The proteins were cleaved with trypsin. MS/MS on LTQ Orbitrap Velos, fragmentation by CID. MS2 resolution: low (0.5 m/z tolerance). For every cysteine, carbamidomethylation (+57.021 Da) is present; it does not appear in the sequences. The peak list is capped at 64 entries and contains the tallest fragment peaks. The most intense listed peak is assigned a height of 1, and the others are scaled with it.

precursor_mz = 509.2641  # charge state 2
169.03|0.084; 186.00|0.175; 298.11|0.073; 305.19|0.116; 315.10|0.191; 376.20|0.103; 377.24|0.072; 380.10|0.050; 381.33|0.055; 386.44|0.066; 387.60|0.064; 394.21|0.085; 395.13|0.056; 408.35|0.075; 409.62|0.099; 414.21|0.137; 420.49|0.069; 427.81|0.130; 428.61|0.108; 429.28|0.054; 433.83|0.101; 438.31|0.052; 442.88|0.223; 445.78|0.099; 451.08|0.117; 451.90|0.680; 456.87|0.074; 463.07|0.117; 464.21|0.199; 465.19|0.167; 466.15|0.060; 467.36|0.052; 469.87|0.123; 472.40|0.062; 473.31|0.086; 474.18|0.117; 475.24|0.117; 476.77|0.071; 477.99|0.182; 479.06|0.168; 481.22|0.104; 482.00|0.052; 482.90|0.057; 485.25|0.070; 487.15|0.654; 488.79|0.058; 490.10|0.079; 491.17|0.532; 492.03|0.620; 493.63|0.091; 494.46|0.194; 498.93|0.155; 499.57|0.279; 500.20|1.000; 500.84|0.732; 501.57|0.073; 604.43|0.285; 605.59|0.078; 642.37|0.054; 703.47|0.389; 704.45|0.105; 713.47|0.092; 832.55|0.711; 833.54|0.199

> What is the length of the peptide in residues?
It contains 10 residues.

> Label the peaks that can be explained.
305.19  y3+ +GTK
376.20  y4+ +A
475.24  y5+ +V
604.43  y6+ +E
703.47  y7+ +V
832.55  y8+ +E
186.00  b2+ +GQ
315.10  b3+ +E
414.21  b4+ +V
642.37  b6+ +EV
713.47  b7+ +A
169.03  b2-NH3+
298.11  b3-NH3+
500.20  precursor-H2O++
605.59  y6+ M+1
704.45  y7+ M+1
833.54  y8+ M+1

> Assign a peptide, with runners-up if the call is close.
GQEVEVAGTK (confidence 0.99)

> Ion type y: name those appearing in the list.
y3, y4, y5, y6, y7 and y8.

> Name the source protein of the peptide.
Dienelactone hydrolase family protein (MXAN_7109, Q1CWK1), residues 56 to 65.

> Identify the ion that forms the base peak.
That's precursor-H2O++ at m/z 500.20, in other words the whole peptide after loss of water.

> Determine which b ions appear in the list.
b2, b3, b4, b6 and b7.